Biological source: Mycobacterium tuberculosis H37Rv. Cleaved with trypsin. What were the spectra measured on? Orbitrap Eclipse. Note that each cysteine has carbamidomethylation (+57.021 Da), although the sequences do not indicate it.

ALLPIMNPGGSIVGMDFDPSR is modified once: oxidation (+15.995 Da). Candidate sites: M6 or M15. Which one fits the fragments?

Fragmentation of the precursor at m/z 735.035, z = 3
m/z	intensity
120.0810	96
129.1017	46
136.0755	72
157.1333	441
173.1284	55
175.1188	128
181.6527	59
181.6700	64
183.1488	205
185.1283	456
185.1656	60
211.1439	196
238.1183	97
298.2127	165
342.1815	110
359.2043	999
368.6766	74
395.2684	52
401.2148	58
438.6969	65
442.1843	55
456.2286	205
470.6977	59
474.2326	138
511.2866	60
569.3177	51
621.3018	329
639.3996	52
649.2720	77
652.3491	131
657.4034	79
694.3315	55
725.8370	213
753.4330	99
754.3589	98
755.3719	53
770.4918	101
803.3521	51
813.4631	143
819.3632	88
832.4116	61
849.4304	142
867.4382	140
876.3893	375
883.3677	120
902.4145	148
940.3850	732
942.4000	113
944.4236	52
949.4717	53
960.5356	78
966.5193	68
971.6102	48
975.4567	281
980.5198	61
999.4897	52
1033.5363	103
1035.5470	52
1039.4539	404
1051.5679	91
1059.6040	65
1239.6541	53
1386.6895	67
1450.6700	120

Result: site M15, ALLPIMNPGGSIVGM[+15.9949]DFDPSR. ion(s): y14++ at 725.8370, y8 at 940.3850 and y9 at 1039.4539 | fits: M15 | does not fit: M6.

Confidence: 99%
Labelled peaks:
359.2043 → y3
940.3850 → y8
185.1283 → b2
157.1333 → a2
1039.4539 → y9
876.3893 → y8-CH4SO
621.3018 → y5
975.4567 → y9-CH4SO
725.8370 → y14++
456.2286 → y4-H2O
183.1488 → internal LP-CO
211.1439 → internal LP
298.2127 → b3
474.2326 → y4
175.1188 → y1
1450.6700 → y14
883.3677 → y7
342.1815 → y3-NH3
753.4330 → b7
120.0810 → imm F
1051.5679 → b11
819.3632 → y7-CH4SO
438.6969 → y8-CH4SO++
511.2866 → internal PGGSIV
470.6977 → y8++
442.1843 → y7++
639.3996 → b6
395.2684 → b4